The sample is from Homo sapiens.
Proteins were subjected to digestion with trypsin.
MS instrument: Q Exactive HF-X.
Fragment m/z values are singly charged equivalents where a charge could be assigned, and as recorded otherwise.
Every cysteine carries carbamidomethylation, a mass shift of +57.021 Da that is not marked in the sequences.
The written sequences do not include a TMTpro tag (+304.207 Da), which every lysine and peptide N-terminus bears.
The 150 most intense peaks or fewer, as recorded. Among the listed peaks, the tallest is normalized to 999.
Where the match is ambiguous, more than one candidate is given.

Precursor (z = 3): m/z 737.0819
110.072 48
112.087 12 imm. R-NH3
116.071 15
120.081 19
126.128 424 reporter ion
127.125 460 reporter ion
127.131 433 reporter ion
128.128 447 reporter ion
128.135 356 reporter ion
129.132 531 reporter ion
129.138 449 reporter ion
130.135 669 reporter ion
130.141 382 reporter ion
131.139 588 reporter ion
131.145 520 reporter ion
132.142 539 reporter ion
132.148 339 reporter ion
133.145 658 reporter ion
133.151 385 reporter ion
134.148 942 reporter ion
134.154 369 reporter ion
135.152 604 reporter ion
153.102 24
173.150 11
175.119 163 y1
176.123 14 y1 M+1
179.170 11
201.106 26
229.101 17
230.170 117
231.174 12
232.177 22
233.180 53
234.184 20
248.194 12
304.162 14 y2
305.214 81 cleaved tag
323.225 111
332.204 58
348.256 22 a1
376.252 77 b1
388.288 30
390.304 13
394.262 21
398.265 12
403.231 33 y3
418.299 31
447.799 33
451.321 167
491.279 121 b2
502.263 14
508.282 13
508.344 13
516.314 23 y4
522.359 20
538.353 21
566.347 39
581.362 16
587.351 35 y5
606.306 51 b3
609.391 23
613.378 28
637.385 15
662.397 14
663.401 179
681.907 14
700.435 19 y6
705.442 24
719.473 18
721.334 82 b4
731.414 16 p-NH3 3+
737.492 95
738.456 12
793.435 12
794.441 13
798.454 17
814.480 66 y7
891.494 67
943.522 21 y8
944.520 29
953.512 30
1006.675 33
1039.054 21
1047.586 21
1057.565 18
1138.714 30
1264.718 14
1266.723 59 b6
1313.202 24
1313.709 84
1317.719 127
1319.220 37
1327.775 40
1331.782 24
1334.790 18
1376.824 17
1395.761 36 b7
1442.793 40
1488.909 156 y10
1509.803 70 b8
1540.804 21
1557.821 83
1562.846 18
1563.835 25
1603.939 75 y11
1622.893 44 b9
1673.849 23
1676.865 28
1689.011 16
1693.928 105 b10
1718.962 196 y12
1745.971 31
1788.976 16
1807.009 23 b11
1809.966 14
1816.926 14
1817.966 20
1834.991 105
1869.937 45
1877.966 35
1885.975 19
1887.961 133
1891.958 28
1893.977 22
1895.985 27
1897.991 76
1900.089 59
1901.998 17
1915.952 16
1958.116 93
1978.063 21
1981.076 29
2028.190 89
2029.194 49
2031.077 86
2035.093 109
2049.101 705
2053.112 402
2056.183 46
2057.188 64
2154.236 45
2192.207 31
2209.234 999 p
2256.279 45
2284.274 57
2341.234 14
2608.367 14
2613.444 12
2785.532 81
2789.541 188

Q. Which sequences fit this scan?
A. AN[Deamidated]DDLKENIAIVER
Probability: 0.99

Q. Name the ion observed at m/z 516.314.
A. m/z 516.314 is due to y4, that is, the last 4 residues (IVER), charge 1+.